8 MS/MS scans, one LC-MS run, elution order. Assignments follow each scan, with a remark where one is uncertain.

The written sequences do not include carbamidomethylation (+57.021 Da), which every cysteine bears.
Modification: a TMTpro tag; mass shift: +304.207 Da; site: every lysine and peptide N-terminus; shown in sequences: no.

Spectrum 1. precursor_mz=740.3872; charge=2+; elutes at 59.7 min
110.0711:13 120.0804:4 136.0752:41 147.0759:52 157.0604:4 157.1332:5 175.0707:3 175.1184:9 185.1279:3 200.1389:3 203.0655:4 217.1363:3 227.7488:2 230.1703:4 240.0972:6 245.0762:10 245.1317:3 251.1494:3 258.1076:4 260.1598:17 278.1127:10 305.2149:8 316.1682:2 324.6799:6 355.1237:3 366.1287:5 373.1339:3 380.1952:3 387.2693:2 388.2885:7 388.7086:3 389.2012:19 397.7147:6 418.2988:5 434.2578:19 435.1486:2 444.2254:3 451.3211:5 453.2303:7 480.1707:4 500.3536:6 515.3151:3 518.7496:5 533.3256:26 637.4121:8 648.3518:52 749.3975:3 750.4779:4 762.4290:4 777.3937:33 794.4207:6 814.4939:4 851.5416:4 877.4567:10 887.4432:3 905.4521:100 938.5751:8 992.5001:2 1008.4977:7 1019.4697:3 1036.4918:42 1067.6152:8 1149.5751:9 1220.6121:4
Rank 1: EVDEQMLAIQ (very high, 99%)
Precursor error: -0.9 ppm
Marked peaks:
110.0711 13 ?
120.0804 4 ?
136.0752 41 ?
147.0759 52 y1+
157.0604 4 ?
157.1332 5 internal-LA-CO
175.0707 3 ?
175.1184 9 ?
185.1279 3 internal-LA
200.1389 3 ?
203.0655 4 ?
217.1363 3 internal-ML-CO
227.7488 2 ?
230.1703 4 ?
240.0972 6 internal-EQ-H2O
245.0762 10 internal-DE
245.1317 3 internal-ML
251.1494 3 ?
258.1076 4 internal-EQ
260.1598 17 y2+
278.1127 10 ?
305.2149 8 intact tag
316.1682 2 internal-MLA
324.6799 6 ?
355.1237 3 internal-DEQ-H2O
366.1287 5 ?
373.1339 3 internal-DEQ
380.1952 3 ?
387.2693 2 ?
388.2885 7 ?
388.7086 3 ?
389.2012 19 ?
397.7147 6 ?
418.2988 5 ?
434.2578 19 b1+
435.1486 2 ?
444.2254 3 internal-QMLA
451.3211 5 ?
453.2303 7 ?
480.1707 4 ?
500.3536 6 ?
515.3151 3 b2-H2O+
518.7496 5 ?
533.3256 26 b2+
637.4121 8 ?
648.3518 52 b3+
749.3975 3 a4+
750.4779 4 ?
762.4290 4 ?
777.3937 33 b4+
794.4207 6 ?
814.4939 4 ?
851.5416 4 ?
877.4567 10 a5+
887.4432 3 b5-H2O+
905.4521 100 b5+
938.5751 8 ?
992.5001 2 ?
1008.4977 7 a6+
1019.4697 3 b6-NH3+
1036.4918 42 b6+
1067.6152 8 ?
1149.5751 9 b7+
1220.6121 4 b8+

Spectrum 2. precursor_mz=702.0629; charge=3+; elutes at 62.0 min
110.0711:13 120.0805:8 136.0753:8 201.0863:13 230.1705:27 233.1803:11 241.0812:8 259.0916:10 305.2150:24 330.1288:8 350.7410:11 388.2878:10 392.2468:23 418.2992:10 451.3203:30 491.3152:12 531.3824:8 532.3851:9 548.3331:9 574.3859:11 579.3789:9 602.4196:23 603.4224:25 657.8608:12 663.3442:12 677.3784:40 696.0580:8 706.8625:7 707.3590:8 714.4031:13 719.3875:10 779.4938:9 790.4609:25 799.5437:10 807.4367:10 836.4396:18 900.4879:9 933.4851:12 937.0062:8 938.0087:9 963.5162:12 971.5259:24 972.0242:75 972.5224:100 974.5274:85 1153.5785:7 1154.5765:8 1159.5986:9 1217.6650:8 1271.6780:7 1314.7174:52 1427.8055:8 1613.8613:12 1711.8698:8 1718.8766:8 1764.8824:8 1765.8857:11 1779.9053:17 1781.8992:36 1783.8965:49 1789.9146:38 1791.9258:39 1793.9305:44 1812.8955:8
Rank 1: SVGELPSTVESLQK + a sodium ion in place of a proton (+21.982 Da) (site open) (high, 90%)
From protein: Cytoskeleton-associated protein 4 (CKAP4, Q07065)
Marked peaks:
110.0711 13 ?
120.0805 8 ?
136.0753 8 ?
201.0863 13 ?
230.1705 27 ?
233.1803 11 ?
241.0812 8 ?
259.0916 10 ?
305.2150 24 intact tag
330.1288 8 ?
350.7410 11 ?
388.2878 10 ?
392.2468 23 b1+
418.2992 10 ?
451.3203 30 y1+
491.3152 12 b2+
531.3824 8 ?
532.3851 9 ?
548.3331 9 b3+
574.3859 11 ?
579.3789 9 y2+
602.4196 23 ?
603.4224 25 ?
657.8608 12 y9++
663.3442 12 ?
677.3784 40 b4+
696.0580 8 parent-H2O+++
706.8625 7 ?
707.3590 8 ?
714.4031 13 y10++
719.3875 10 ?
779.4938 9 y4+
790.4609 25 b5+
799.5437 10 ?
807.4367 10 y12++
836.4396 18 ?
900.4879 9 ?
933.4851 12 ?
937.0062 8 ?
938.0087 9 ?
963.5162 12 ?
971.5259 24 ?
972.0242 75 ?
972.5224 100 ?
974.5274 85 ?
1153.5785 7 ?
1154.5765 8 ?
1159.5986 9 ?
1217.6650 8 y8+
1271.6780 7 ?
1314.7174 52 y9+
1427.8055 8 y10+
1613.8613 12 y12+
1711.8698 8 ?
1718.8766 8 ?
1764.8824 8 ?
1765.8857 11 ?
1779.9053 17 ?
1781.8992 36 ?
1783.8965 49 ?
1789.9146 38 ?
1791.9258 39 ?
1793.9305 44 ?
1812.8955 8 ?

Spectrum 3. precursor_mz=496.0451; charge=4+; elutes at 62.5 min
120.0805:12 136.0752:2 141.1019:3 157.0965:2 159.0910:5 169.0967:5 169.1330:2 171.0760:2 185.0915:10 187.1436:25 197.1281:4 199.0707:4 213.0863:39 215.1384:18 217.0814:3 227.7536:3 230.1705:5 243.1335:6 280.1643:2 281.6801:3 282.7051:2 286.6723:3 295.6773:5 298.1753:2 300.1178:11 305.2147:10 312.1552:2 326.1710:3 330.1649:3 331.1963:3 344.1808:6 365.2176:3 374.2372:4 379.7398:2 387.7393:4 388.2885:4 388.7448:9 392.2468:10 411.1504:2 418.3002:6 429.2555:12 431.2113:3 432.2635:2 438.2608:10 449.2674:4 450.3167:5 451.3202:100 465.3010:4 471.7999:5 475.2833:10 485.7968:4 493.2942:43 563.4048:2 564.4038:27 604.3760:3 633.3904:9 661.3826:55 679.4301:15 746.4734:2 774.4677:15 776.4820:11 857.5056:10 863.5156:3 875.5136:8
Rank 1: STPAITLESPDIK with an M+1 precursor (very high, 99%)
From protein: NADH-cytochrome b5 reductase 3 (CYB5R3, P00387)
Marked peaks:
120.0805 12 ?
136.0752 2 ?
141.1019 3 internal-PA-CO
157.0965 2 internal-SP-CO
159.0910 5 ?
169.0967 5 internal-PA
169.1330 2 ?
171.0760 2 ?
185.0915 10 internal-SP
187.1436 25 internal-IT-CO
197.1281 4 internal-IT-H2O
199.0707 4 internal-ES-H2O
213.0863 39 internal-PD
215.1384 18 internal-IT
217.0814 3 internal-ES
227.7536 3 ?
230.1705 5 ?
243.1335 6 internal-LE
280.1643 2 ?
281.6801 3 ?
282.7051 2 y2++
286.6723 3 ?
295.6773 5 ?
298.1753 2 ?
300.1178 11 internal-SPD
305.2147 10 intact tag
312.1552 2 internal-LES-H2O
326.1710 3 internal-PDI
330.1649 3 internal-LES
331.1963 3 ?
344.1808 6 internal-TLE
365.2176 3 ?
374.2372 4 ?
379.7398 2 y4-H2O++
387.7393 4 ?
388.2885 4 ?
388.7448 9 y4++
392.2468 10 b1+
411.1504 2 ?
418.3002 6 ?
429.2555 12 ?
431.2113 3 internal-TLES
432.2635 2 y5++
438.2608 10 ?
449.2674 4 ?
450.3167 5 ?
451.3202 100 y1+
465.3010 4 a2+
471.7999 5 ?
475.2833 10 b2-H2O+
485.7968 4 ?
493.2942 43 b2+
563.4048 2 ?
564.4038 27 y2+
604.3760 3 ?
633.3904 9 a4+
661.3826 55 b4+
679.4301 15 y3+
746.4734 2 a5+
774.4677 15 b5+
776.4820 11 y4+
857.5056 10 b6-H2O+
863.5156 3 y5+
875.5136 8 b6+

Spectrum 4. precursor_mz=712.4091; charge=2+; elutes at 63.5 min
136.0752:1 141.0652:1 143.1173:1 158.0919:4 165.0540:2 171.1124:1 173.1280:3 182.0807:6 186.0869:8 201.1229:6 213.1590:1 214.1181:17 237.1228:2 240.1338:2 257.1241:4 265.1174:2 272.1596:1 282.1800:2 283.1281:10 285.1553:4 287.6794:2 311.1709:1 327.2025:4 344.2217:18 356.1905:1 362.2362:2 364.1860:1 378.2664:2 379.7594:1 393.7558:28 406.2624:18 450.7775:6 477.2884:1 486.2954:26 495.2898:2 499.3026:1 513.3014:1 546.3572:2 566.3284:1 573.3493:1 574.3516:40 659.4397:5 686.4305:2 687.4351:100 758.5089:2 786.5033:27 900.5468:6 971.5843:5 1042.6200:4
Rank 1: TPALVNAAVTY (very high, 99%)
Precursor error: -0.5 ppm
Marked peaks:
136.0752 1 imm. Y
141.0652 1 ?
143.1173 1 internal-AV-CO
158.0919 4 internal-NA-CO
165.0540 2 ?
171.1124 1 internal-AV
173.1280 3 internal-VT-CO
182.0807 6 y1+
186.0869 8 internal-NA
201.1229 6 internal-VT
213.1590 1 internal-LV
214.1181 17 internal-VN
237.1228 2 ?
240.1338 2 ?
257.1241 4 internal-NAA
265.1174 2 y2-H2O+
272.1596 1 internal-AVT
282.1800 2 internal-PAL
283.1281 10 y2+
285.1553 4 internal-VNA
287.6794 2 ?
311.1709 1 ?
327.2025 4 internal-LVN
344.2217 18 ?
356.1905 1 internal-VNAA
362.2362 2 ?
364.1860 1 y3-H2O+
378.2664 2 a1+
379.7594 1 ?
393.7558 28 ?
406.2624 18 b1+
450.7775 6 ?
477.2884 1 ?
486.2954 26 ?
495.2898 2 internal-PALVN
499.3026 1 ?
513.3014 1 ?
546.3572 2 a3+
566.3284 1 internal-PALVNA
573.3493 1 ?
574.3516 40 b3+
659.4397 5 a4+
686.4305 2 ?
687.4351 100 b4+
758.5089 2 a5+
786.5033 27 b5+
900.5468 6 b6+
971.5843 5 b7+
1042.6200 4 b8+

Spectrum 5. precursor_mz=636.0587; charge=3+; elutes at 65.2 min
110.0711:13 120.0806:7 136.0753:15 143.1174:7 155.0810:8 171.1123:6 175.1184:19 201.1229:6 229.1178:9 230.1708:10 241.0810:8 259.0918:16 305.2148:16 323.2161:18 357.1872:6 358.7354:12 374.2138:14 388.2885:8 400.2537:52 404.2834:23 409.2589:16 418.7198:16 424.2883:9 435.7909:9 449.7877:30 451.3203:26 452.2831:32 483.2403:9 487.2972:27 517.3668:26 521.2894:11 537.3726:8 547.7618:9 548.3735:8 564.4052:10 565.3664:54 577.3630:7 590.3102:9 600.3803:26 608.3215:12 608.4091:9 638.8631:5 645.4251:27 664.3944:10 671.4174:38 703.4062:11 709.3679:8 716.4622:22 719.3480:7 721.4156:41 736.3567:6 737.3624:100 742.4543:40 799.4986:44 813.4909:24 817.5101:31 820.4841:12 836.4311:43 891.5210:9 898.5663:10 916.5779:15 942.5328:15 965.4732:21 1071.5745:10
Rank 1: VLQATVVAVGSGS(-h2o)K (moderate, 70%); else VLQATVVAVGS(-h2o)GSK (very low, 15%)
Too few site-determining ions to place the modification firmly.
From protein: 10 kDa heat shock protein, mitochondrial (HSPE1, P61604)
Marked peaks under the best match:
110.0711 13 ?
120.0806 7 ?
136.0753 15 ?
143.1174 7 ?
155.0810 8 ?
171.1123 6 ?
175.1184 19 ?
201.1229 6 ?
229.1178 9 ?
230.1708 10 ?
241.0810 8 ?
259.0918 16 ?
305.2148 16 intact tag
323.2161 18 ?
357.1872 6 ?
358.7354 12 ?
374.2138 14 ?
388.2885 8 ?
400.2537 52 ?
404.2834 23 b1+
409.2589 16 ?
418.7198 16 ?
424.2883 9 ?
435.7909 9 ?
449.7877 30 ?
451.3203 26 y1+
452.2831 32 ?
483.2403 9 ?
487.2972 27 ?
517.3668 26 b2+
521.2894 11 ?
537.3726 8 ?
547.7618 9 ?
548.3735 8 ?
564.4052 10 ?
565.3664 54 ?
577.3630 7 y3+
590.3102 9 ?
600.3803 26 ?
608.3215 12 ?
608.4091 9 ?
638.8631 5 ?
645.4251 27 b3+
664.3944 10 y4+
671.4174 38 ?
703.4062 11 y5-H2O+
709.3679 8 ?
716.4622 22 b4+
719.3480 7 ?
721.4156 41 y5+
736.3567 6 ?
737.3624 100 ?
742.4543 40 ?
799.4986 44 b5-H2O+
813.4909 24 ?
817.5101 31 b5+
820.4841 12 y6+
836.4311 43 ?
891.5210 9 y7+
898.5663 10 b6-H2O+
916.5779 15 b6+
942.5328 15 ?
965.4732 21 ?
1071.5745 10 ?

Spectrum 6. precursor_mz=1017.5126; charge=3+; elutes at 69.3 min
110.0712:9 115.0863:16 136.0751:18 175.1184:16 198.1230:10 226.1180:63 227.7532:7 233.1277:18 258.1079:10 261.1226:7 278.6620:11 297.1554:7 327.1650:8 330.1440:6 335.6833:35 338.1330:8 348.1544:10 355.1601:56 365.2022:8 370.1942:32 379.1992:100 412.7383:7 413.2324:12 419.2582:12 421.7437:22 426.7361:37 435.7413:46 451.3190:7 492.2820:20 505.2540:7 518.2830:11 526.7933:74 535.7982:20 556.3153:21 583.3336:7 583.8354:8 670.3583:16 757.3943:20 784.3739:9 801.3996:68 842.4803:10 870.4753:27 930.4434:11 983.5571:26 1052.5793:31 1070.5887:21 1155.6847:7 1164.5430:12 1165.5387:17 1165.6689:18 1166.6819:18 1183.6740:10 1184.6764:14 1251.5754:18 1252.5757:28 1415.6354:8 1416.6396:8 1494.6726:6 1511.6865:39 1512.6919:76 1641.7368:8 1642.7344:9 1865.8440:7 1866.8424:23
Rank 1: NHNSLLSLPQEPYSFSEPAQQAMR with an M+2 precursor (very high, 99%)
From protein: Lysosomal alpha-glucosidase (GAA, P10253)
Marked peaks:
110.0712 9 imm. H
115.0863 16 ?
136.0751 18 imm. Y
175.1184 16 y1+
198.1230 10 internal-PQ-CO
226.1180 63 internal-PQ
227.7532 7 ?
233.1277 18 internal-PY-CO
258.1079 10 internal-QE
261.1226 7 internal-PY
278.6620 11 b2++
297.1554 7 internal-PAQ
327.1650 8 ?
330.1440 6 internal-PYS-H2O
335.6833 35 b3++
338.1330 8 ?
348.1544 10 internal-PYS
355.1601 56 internal-PQE
365.2022 8 ?
370.1942 32 b4-H2O++
379.1992 100 b4++
412.7383 7 ?
413.2324 12 ?
419.2582 12 b1+
421.7437 22 ?
426.7361 37 b5-H2O++
435.7413 46 b5++
451.3190 7 ?
492.2820 20 b6++
505.2540 7 y4+
518.2830 11 ?
526.7933 74 b7-H2O++
535.7982 20 b7++
556.3153 21 b2+
583.3336 7 b8-H2O++
583.8354 8 b8-H2O++ M+1
670.3583 16 b3+
757.3943 20 b4+
784.3739 9 y7-NH3+
801.3996 68 y7+
842.4803 10 a5+
870.4753 27 b5+
930.4434 11 y8+
983.5571 26 b6+
1052.5793 31 b7-H2O+
1070.5887 21 b7+
1155.6847 7 a8+
1164.5430 12 y10+
1165.5387 17 y10+ M+1
1165.6689 18 b8-H2O+
1166.6819 18 b8-H2O+ M+1
1183.6740 10 b8+
1184.6764 14 b8+ M+1
1251.5754 18 y11+
1252.5757 28 y11+ M+1
1415.6354 8 ?
1416.6396 8 ?
1494.6726 6 y13-NH3+
1511.6865 39 y13+
1512.6919 76 y13+ M+1
1641.7368 8 ?
1642.7344 9 ?
1865.8440 7 y16+
1866.8424 23 y16+ M+1

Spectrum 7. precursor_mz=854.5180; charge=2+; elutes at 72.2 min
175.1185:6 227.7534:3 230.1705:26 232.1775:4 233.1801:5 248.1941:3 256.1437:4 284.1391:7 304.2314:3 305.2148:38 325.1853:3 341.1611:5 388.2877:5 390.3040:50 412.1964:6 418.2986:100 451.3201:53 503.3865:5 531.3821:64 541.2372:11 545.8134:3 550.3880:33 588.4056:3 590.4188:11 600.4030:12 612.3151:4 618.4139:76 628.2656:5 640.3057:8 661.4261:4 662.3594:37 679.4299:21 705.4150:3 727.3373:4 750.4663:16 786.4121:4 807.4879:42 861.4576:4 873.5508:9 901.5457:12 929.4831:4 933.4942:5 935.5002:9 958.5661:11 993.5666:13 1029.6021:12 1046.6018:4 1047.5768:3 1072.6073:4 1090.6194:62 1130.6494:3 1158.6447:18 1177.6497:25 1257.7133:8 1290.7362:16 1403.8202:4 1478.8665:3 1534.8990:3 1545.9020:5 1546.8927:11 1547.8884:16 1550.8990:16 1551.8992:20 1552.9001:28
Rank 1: ILSPWGAEVK (very high, 99%)
Precursor error: -0.1 ppm; From protein: Poly [ADP-ribose] polymerase 1 (PARP1, P09874)
Marked peaks:
175.1185 6 ?
227.7534 3 ?
230.1705 26 ?
232.1775 4 ?
233.1801 5 ?
248.1941 3 ?
256.1437 4 internal-PW-CO
284.1391 7 internal-PW
304.2314 3 ?
305.2148 38 intact tag
325.1853 3 ?
341.1611 5 internal-PWG
388.2877 5 ?
390.3040 50 a1+
412.1964 6 internal-PWGA
418.2986 100 b1+
451.3201 53 y1+
503.3865 5 a2+
531.3821 64 b2+
541.2372 11 internal-PWGAE
545.8134 3 y7++
550.3880 33 y2+
588.4056 3 ?
590.4188 11 a3+
600.4030 12 b3-H2O+
612.3151 4 ?
618.4139 76 b3+
628.2656 5 ?
640.3057 8 internal-PWGAEV
661.4261 4 ?
662.3594 37 ?
679.4299 21 y3+
705.4150 3 ?
727.3373 4 ?
750.4663 16 y4+
786.4121 4 ?
807.4879 42 y5+
861.4576 4 ?
873.5508 9 a5+
901.5457 12 b5+
929.4831 4 ?
933.4942 5 ?
935.5002 9 ?
958.5661 11 b6+
993.5666 13 y6+
1029.6021 12 b7+
1046.6018 4 ?
1047.5768 3 ?
1072.6073 4 y7-H2O+
1090.6194 62 y7+
1130.6494 3 a8+
1158.6447 18 b8+
1177.6497 25 y8+
1257.7133 8 b9+
1290.7362 16 y9+
1403.8202 4 ?
1478.8665 3 ?
1534.8990 3 ?
1545.9020 5 ?
1546.8927 11 ?
1547.8884 16 ?
1550.8990 16 ?
1551.8992 20 ?
1552.9001 28 ?

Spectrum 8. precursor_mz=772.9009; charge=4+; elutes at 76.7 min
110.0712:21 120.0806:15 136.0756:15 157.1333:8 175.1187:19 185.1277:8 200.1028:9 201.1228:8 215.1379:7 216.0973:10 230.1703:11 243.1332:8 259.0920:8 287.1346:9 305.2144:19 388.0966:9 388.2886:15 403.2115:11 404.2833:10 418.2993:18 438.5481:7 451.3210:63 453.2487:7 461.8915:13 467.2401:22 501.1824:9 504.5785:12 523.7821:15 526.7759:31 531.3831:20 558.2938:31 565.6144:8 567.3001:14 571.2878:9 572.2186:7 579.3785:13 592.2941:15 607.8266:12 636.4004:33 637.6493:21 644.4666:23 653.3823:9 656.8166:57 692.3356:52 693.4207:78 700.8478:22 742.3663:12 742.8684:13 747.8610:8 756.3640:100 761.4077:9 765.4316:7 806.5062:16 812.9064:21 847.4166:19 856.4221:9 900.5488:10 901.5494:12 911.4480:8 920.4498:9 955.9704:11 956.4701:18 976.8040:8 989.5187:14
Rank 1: VHSHSAEMEAQLSQALEELGGQK with an M+1 precursor (moderate, 80%); else VHSHSAEMEAQLSQ(deam)ALEELGGQK (very low, 10%)
The 1 Da shift has two readings: isotope or deamidation.
From protein: Mitotic spindle assembly checkpoint protein MAD1 (MAD1L1, Q9Y6D9)
Marked peaks under the best match:
110.0712 21 imm. H
120.0806 15 ?
136.0756 15 ?
157.1333 8 internal-AL-CO
175.1187 19 ?
185.1277 8 internal-AL
200.1028 9 internal-AQ
201.1228 8 internal-LS
215.1379 7 internal-LE-CO
216.0973 10 internal-SQ
230.1703 11 ?
243.1332 8 internal-LE
259.0920 8 internal-EE
287.1346 9 internal-SQA
305.2144 19 intact tag
388.0966 9 ?
388.2886 15 ?
403.2115 11 ?
404.2833 10 b1+
418.2993 18 ?
438.5481 7 ?
451.3210 63 y1+
453.2487 7 b6-H2O++
461.8915 13 b10+++
467.2401 22 ?
501.1824 9 ?
504.5785 12 b11+++
523.7821 15 ?
526.7759 31 b7++
531.3831 20 ?
558.2938 31 ?
565.6144 8 ?
567.3001 14 ?
571.2878 9 b13+++
572.2186 7 ?
579.3785 13 y2+
592.2941 15 b8++
607.8266 12 ?
636.4004 33 y3+
637.6493 21 b15+++
644.4666 23 ?
653.3823 9 ?
656.8166 57 b9++
692.3356 52 b10++
693.4207 78 y4+
700.8478 22 ?
742.3663 12 ?
742.8684 13 ?
747.8610 8 ?
756.3640 100 b11++
761.4077 9 ?
765.4316 7 b4+
806.5062 16 y5+
812.9064 21 b12++
847.4166 19 b13-H2O++
856.4221 9 b13++
900.5488 10 ?
901.5494 12 ?
911.4480 8 b14-H2O++
920.4498 9 b14++
955.9704 11 b15++
956.4701 18 b15++ M+1
976.8040 8 ?
989.5187 14 ?

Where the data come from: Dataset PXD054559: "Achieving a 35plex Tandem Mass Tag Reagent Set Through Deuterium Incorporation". The sample material stems from Homo sapiens. Recorded for this sample: material: cells. Proteins were cut into peptides with trypsin. Peptides were fragmented with HCD.